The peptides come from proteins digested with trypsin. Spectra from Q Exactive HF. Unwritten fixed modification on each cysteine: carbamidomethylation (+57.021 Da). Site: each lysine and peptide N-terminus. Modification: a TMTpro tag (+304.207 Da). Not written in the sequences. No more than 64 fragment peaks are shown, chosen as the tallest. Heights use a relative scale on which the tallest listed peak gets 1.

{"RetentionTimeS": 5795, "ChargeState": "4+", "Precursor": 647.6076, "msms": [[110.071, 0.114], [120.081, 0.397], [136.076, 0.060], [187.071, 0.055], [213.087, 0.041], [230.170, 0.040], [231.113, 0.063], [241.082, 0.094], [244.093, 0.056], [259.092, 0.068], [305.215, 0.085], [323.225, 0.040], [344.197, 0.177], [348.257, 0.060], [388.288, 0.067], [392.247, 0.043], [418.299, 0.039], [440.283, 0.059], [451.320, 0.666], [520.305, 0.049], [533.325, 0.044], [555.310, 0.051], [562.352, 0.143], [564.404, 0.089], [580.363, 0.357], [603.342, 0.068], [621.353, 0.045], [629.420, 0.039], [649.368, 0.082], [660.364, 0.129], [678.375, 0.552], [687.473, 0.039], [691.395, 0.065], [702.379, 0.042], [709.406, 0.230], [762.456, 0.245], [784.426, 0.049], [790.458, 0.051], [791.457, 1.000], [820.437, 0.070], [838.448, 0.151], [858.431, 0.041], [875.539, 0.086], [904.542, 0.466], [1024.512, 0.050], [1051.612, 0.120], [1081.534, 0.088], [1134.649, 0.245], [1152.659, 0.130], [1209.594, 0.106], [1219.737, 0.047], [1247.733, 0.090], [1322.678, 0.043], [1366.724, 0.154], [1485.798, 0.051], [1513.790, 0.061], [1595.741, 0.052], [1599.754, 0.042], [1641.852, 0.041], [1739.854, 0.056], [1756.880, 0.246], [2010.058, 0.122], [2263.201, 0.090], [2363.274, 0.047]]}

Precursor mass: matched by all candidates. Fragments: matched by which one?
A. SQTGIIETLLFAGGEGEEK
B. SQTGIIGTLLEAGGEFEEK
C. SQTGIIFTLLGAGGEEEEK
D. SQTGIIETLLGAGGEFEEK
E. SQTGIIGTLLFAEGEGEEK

C. Number of matched b and y ions: 11 for A, 9 for B, 16 for C, 11 for D and 10 for E.

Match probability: 0.99
Matched peaks: {"451.320": "y1", "580.363": "y2", "709.406": "y3", "838.448": "y4", "1024.512": "y6", "1081.534": "y7", "1209.594": "y9", "1322.678": "y10", "392.247": "b1", "520.305": "b2", "621.353": "b3", "678.375": "b4", "791.457": "b5", "904.542": "b6", "1051.612": "b7", "1152.659": "b8", "562.352": "y2-H2O", "691.395": "y3-H2O", "820.437": "y4-H2O", "603.342": "b3-H2O", "660.364": "b4-H2O", "1134.649": "b8-H2O", "1247.733": "b9-H2O", "187.071": "int GE", "241.082": "int EE-H2O", "244.093": "int GGE", "259.092": "int EE", "120.081": "immonium F", "305.215": "whole tag"}